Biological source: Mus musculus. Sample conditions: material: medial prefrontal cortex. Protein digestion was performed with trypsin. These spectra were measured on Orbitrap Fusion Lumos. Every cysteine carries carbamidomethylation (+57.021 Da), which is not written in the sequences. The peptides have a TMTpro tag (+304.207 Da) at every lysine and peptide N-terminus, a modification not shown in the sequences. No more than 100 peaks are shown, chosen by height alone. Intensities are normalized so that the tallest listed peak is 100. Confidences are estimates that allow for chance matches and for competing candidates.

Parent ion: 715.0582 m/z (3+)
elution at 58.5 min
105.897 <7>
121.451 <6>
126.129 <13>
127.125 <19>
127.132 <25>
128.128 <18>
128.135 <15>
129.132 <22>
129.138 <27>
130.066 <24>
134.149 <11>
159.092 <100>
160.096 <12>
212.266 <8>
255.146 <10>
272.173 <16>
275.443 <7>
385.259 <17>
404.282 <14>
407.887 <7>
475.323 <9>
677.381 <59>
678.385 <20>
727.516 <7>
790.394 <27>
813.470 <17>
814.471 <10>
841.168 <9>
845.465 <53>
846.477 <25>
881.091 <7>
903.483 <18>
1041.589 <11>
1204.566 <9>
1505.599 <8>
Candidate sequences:
  VASDPAWAVEWIELPR (confidence 99%)
Modifications: only the fixed ones
Calculated monoisotopic mass: 2142.1434 Da
Precursor mass error: +4.4 ppm
Explained intensity: 74%
Bonds covered: 8 of 15
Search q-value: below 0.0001
Organism: Mus musculus
Observed mass: 2142.153 Da
Fragment annotation: reporter 126.13; reporter 127.13; reporter 127.13; reporter 128.13; reporter 128.14; reporter 129.13; reporter 129.14; reporter 134.15; imm W 159.09; imm W iso1 160.10; y2-NH3 255.15; y2 272.17; y3 385.26; b1 404.28; b2 475.32; b4 677.38; b4 iso1 678.39; y6 813.47; y6 iso1 814.47; b6 845.47; y8 1041.59